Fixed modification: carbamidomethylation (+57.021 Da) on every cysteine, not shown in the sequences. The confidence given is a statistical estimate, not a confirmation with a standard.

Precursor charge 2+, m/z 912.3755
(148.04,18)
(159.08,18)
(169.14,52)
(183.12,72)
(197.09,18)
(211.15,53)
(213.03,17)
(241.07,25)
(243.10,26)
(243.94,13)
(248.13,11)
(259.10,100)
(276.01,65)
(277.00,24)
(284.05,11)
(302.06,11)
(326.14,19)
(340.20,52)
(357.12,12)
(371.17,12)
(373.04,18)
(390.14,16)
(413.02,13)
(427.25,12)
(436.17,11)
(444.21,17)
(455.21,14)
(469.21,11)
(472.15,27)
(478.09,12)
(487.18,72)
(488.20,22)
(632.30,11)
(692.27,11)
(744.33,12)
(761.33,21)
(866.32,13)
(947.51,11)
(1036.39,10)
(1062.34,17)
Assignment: DCPVSSFNEWDPLEE
Est. probability: 99%
Precursor mass error: +0.5 ppm
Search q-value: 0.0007
Order taken from the database: D1-C2, S5-E9, W10-D11, L13-E14
Identified fragments:
(148.04,18) <y1+>
(159.08,18) <imm(W)>
(169.14,52) <?>
(183.12,72) <?>
(197.09,18) <?>
(211.15,53) <?>
(213.03,17) <?>
(241.07,25) <?>
(243.10,26) <?>
(243.94,13) <?>
(248.13,11) <a2+>
(259.10,100) <?>
(276.01,65) <b2+>
(277.00,24) <?>
(284.05,11) <?>
(302.06,11) <?>
(326.14,19) <?>
(340.20,52) <?>
(357.12,12) <?>
(371.17,12) <?>
(373.04,18) <b3+>
(390.14,16) <y3+>
(413.02,13) <?>
(427.25,12) <?>
(436.17,11) <?>
(444.21,17) <a4+>
(455.21,14) <?>
(469.21,11) <y4-H2O+>
(472.15,27) <b4+>
(478.09,12) <?>
(487.18,72) <y4+>
(488.20,22) <y4+ M+1>
(632.30,11) <?>
(692.27,11) <?>
(744.33,12) <?>
(761.33,21) <?>
(866.32,13) <?>
(947.51,11) <?>
(1036.39,10) <b9+>
(1062.34,17) <?>

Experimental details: Digestion of the proteins employed trypsin. Frag. method: HCD. Fragment masses are of low resolution, good to about 0.5 m/z.